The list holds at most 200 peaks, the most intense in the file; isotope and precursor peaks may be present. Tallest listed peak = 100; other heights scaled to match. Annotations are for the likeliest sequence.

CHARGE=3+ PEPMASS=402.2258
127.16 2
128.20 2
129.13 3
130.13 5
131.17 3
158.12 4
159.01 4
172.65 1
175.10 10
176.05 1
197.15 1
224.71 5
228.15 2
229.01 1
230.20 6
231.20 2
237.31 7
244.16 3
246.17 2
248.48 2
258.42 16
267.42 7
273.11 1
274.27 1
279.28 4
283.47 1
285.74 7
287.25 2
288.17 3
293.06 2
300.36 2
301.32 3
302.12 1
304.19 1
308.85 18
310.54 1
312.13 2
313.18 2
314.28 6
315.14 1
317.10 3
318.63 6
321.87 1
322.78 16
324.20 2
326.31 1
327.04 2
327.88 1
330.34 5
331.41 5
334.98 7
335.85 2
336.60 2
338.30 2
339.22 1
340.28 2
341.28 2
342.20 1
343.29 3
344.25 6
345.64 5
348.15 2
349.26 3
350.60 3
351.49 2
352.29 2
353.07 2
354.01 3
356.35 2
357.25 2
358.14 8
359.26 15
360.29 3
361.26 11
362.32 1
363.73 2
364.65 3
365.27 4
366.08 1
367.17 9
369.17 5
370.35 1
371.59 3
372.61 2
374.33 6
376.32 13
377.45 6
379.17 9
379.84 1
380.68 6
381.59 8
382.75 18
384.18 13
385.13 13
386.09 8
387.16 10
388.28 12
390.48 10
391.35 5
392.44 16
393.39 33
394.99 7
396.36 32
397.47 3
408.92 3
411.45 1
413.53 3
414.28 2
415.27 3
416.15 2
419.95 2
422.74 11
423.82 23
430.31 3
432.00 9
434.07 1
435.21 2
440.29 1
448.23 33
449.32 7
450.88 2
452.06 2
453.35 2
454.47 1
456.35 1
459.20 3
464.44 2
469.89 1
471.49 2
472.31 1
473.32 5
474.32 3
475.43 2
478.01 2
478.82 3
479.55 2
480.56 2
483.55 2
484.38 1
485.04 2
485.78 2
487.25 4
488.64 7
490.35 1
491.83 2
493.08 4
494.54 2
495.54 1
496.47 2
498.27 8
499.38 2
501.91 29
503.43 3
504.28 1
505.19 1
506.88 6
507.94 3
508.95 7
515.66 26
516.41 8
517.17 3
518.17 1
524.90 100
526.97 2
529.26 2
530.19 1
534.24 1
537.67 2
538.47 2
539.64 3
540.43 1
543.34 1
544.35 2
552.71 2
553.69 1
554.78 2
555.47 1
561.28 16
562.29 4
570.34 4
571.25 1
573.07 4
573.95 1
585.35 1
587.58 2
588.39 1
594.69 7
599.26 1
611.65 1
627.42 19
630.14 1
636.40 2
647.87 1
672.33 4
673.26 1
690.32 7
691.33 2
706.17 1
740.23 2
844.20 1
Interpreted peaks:
448.23 → y3
396.36 → p-H2O^3
515.66 → b6^2
423.82 → y6^2
627.42 → b3-NH3
258.42 → b2^2
322.78 → b3^2
561.28 → y4
359.26 → b1
422.74 → b5^2
361.26 → y2
175.10 → y1
379.17 → b4^2
690.32 → y5
449.32 → y3 13C
562.29 → y4 13C
360.29 → b1 13C
691.33 → y5 13C
362.32 → y2 13C
Ranking:
* [+229.1629]-ERELSWR [98%]
Molecular formula: C50[13C]4H86N15[15N]O15
Precursor error: -0.6 ppm
Intensity explained: 26%
Source protein: Protein LRATD2 (LRATD2, Q96KN1)
Position in protein: 193-199
Measured neutral mass: 1203.656 Da

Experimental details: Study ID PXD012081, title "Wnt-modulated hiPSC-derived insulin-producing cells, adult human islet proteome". Sampled organism(s): Homo sapiens. Recorded for this sample: run type: fraction series; material: hiPSC-derived pancreatic endocrine cells and adult pancreatic islets (mixed in TMT pool); extract: basic pH reversed-phase peptide fraction. The proteins were cleaved with trypsin. Acquisition details: instrument Orbitrap Fusion, fragmentation CID. Fragment tolerance: 0.5 m/z.